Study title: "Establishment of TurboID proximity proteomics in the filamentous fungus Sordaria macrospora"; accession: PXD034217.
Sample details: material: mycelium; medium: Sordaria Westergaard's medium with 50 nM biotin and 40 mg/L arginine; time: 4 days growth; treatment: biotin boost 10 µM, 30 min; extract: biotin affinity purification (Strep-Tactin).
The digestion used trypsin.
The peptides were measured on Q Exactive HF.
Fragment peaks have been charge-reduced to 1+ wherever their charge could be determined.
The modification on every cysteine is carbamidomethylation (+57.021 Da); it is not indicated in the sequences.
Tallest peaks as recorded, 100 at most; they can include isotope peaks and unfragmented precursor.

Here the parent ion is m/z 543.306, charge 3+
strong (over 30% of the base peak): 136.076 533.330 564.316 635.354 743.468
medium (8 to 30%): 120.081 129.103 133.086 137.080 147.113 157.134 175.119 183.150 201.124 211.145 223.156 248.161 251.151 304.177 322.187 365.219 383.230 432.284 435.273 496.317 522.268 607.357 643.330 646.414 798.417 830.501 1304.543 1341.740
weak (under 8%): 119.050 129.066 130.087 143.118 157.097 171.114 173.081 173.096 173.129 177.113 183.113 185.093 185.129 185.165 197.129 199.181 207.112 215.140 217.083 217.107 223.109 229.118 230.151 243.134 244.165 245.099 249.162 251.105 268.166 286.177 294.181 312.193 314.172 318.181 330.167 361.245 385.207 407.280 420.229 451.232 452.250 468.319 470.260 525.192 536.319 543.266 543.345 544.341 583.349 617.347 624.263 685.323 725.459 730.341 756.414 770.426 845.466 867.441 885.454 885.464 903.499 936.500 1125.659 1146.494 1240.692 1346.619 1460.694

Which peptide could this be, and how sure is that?
* HIAIEAYSPLTAITK 99%

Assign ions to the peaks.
{"129.103": "y1-H2O", "130.087": "y1-NH3", "136.076": "immonium Y", "137.080": "immonium Y isotope", "147.113": "y1", "157.097": "internal SP-CO", "157.134": "internal IA-CO", "183.150": "internal PL-CO", "185.093": "internal SP", "185.129": "internal IA", "197.129": "internal LT-H2O", "211.145": "internal PL", "215.140": "internal LT", "223.109": "internal YS-CO", "223.156": "a2", "230.151": "y2-H2O", "243.134": "internal IE", "248.161": "y2", "249.162": "y2 isotope", "251.105": "internal YS", "251.151": "b2", "268.166": "internal LTA-H2O", "286.177": "internal LTA", "294.181": "internal PLT-H2O", "304.177": "b3-H2O", "312.193": "internal PLT", "314.172": "internal AIE", "318.181": "b6²⁺", "322.187": "b3", "361.245": "y3", "383.230": "internal PLTA", "385.207": "internal AIEA", "407.280": "a4", "432.284": "y4", "435.273": "b4", "496.317": "internal PLTAI", "533.330": "y5", "536.319": "a5", "564.316": "b5", "607.357": "a6", "617.347": "b6-H2O", "635.354": "b6", "646.414": "y6", "725.459": "y7-H2O", "743.468": "y7", "770.426": "a7", "798.417": "b7", "830.501": "y8", "867.441": "b8-H2O", "885.454": "b8"}

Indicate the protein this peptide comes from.
NADP-dependent oxidoreductase domain-containing protein (SMACR_02438, A0A8S8ZTM0), residues 220 to 234.

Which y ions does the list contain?
y1, y2, y3, y4, y5, y6, y7 and y8.